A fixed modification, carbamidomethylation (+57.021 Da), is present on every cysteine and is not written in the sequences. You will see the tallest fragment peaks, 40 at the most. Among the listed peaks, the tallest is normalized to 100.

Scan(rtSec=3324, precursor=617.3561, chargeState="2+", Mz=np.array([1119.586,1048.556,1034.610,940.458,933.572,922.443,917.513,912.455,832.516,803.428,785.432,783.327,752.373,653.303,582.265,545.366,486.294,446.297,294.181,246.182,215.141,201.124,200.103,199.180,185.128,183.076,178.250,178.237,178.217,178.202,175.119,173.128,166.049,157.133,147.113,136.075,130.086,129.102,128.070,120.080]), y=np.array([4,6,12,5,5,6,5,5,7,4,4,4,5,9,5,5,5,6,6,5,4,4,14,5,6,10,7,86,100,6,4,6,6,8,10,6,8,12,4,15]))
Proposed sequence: AQTTSTVVSLVK
Conf.: secure, 99%
Chemical formula: C53H96N14O19 | Theoretical neutral mass: 1232.6976 Da | Mass error: +0.0 ppm | Share of listed intensity explained: 22% | Backbone bonds with an ion: 7 of 11 | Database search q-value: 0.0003 | Neutral mass: 1232.698 Da | Order taken from the database: A1-Q2, S5-V7, S9-L10
Peak labels:
129.10 y1-H2O
130.09 y1-NH3
147.11 y1
183.08 b2-NH3
200.10 b2
246.18 y2
446.30 y4
545.37 y5
832.52 y8
933.57 y9
1034.61 y10

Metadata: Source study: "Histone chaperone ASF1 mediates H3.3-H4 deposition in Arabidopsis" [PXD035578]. The specimen is from Arabidopsis thaliana. Sample conditions: strain: Col-0; method: IP-MS, 140 min gradient, Orbitrap. Peptides were produced with trypsin as the protease. Fragmentation = HCD.